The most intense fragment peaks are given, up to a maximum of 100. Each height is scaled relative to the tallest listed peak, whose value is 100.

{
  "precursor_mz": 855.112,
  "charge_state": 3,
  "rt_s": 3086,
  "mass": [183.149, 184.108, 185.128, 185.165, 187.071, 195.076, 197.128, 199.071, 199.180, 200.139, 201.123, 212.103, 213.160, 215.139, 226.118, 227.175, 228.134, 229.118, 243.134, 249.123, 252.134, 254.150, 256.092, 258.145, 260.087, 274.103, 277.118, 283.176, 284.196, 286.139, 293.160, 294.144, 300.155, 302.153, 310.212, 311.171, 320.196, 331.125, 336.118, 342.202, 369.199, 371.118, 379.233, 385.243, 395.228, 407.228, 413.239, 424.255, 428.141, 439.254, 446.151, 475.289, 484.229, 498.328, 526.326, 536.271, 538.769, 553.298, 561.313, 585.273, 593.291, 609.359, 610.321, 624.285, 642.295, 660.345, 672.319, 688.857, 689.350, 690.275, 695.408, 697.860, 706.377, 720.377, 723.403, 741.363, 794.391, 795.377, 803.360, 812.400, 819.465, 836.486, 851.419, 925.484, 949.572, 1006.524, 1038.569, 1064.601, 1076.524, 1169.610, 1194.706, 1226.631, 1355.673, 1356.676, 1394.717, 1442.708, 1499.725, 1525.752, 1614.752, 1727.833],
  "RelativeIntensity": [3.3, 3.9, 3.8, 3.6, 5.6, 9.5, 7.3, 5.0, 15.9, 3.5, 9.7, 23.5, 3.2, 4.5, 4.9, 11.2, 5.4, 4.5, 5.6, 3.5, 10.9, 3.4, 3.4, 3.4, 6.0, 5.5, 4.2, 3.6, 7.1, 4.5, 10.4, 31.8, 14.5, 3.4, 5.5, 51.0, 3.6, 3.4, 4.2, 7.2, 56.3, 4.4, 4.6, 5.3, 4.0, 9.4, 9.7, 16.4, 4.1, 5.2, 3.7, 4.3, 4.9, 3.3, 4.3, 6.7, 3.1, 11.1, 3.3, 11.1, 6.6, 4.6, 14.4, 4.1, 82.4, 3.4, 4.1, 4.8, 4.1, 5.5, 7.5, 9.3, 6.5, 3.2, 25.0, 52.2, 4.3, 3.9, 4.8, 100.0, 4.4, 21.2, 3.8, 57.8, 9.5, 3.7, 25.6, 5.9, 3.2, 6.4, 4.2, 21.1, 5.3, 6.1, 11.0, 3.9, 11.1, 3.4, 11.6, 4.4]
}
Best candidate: NPVLEGILLDGSEGMLIAVGTDGHR
Estimated probability: 99%
Other possibilities: none in contention
Modified residues: none
Formula: C110H183N31O37S
Calculated mass: 2562.3112 Da
Bonds covered: 21 of 24
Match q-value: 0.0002
Explained peaks: 184.108 = a2+ | 185.128 = int. IA | 185.165 = int. VL-CO | 187.071 = int. EG | 195.076 = b2-NH3+ | 197.128 = int. PV | 199.180 = int. IL-CO | 201.123 = int. LD-CO | 212.103 = b2+ | 213.160 = int. VL | 215.139 = int. LE-CO | 227.175 = int. IL | 228.134 = int. AVG | 229.118 = int. LD | 243.134 = int. LE | 256.092 = int. GSE-H2O | 258.145 = int. VGT | 260.087 = int. DGS | 274.103 = int. GSE | 283.176 = a3+ | 284.196 = int. GIL | 286.139 = int. LDG | 293.160 = b3-H2O+ | 294.144 = b3-NH3+ | 300.155 = int. LEG | 302.153 = int. GML | 310.212 = int. PVL | 311.171 = b3+ | 331.125 = int. GSEG | 342.202 = int. VLE | 369.199 = y3+ | 407.228 = b4-NH3+ | 413.239 = int. LEGI | 424.255 = b4+ | 439.254 = int. PVLE | 484.229 = y4+ | 536.271 = b5-NH3+ | 553.298 = b5+ | 585.273 = y5+ | 593.291 = b6-NH3+ | 609.359 = int. PVLEGI | 610.321 = b6+ | 624.285 = y6-H2O+ | 642.295 = y6+ | 695.408 = a7+ | 706.377 = b7-NH3+ | 723.403 = b7+ | 741.363 = y7+ | 794.391 = y8-H2O+ | 795.377 = y8-NH3+ | 812.400 = y8+ | 819.465 = b8-NH3+ | 836.486 = b8+ | 925.484 = y9+ | 949.572 = b9+ | 1038.569 = y10+ | 1064.601 = b10+ | 1169.610 = y11+ | 1226.631 = y12+ | 1355.673 = y13+ | 1356.676 = y13+ M+1 | 1394.717 = b14+ | 1442.708 = y14+ | 1499.725 = y15+ | 1525.752 = b15+ | 1614.752 = y16+ | 1727.833 = y17+

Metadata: Conditions of this sample: organism: SEM1b microbial consortium (Ruminiclostridium thermocellum, Coprothermobacter proteolyticus, Methanothermobacter thermautotrophicus and others); material: cells from culture; medium: spruce cellulose medium; time: 18 h. The peptides result from digestion with trypsin. The peptide ions were fragmented by HCD; the mass spectrometer was Q Exactive.